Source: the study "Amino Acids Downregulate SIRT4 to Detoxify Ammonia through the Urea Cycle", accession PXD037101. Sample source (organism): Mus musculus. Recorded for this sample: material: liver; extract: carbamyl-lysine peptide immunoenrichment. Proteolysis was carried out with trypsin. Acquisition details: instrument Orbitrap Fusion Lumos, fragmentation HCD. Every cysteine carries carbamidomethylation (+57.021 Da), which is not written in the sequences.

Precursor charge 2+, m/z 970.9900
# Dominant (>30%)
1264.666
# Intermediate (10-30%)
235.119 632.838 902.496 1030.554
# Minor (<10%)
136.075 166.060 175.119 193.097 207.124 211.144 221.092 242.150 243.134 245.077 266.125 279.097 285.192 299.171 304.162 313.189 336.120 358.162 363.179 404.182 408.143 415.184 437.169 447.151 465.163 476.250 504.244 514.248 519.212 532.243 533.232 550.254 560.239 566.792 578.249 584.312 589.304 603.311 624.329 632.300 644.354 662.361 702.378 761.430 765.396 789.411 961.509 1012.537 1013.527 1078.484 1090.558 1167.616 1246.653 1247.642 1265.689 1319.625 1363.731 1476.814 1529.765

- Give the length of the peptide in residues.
  17 residues in total.

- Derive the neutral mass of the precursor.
  1939.965 Da = 2 × (m/z − 1.00728).

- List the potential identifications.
    GYDELVPHQISVVAEER | 99%

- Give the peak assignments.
  175.119 y1 | 304.162 y2 | 504.244 y4 | 603.311 y5 | 702.378 y6 | 789.411 y7 | 902.496 y8 | 1030.554 y9 | 1167.616 y10 | 584.312 y10^2 | 1264.666 y11 | 632.838 y11^2 | 1363.731 y12 | 1476.814 y13 | 221.092 b2 | 336.120 b3 | 465.163 b4 | 578.249 b5 | 1012.537 y9-H2O | 1013.527 y9-NH3 | 1246.653 y11-H2O | 1247.642 y11-NH3 | 624.329 y11-NH3^2 | 447.151 b4-H2O | 560.239 b5-H2O | 193.097 a2 | 437.169 a4 | 550.254 a5 | 207.124 int. PH-CO | 235.119 int. PH | 242.150 int. QI | 243.134 int. EL | 245.077 int. DE | 266.125 int. HQ | 279.097 int. YD | 358.162 int. DEL | 363.179 int. PHQ | 408.143 int. YDE | 662.361 int. PHQISV | 136.075 Y immonium

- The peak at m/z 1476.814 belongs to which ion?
  What appears at m/z 1476.814 is y13, namely the last 13 residues (LVPHQISVVAEER), charge 1+.

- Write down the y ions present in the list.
  y1, y2, y4, y5, y6, y7, y8, y9, y10, y11, y12 and y13.

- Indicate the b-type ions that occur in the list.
  b2, b3, b4 and b5.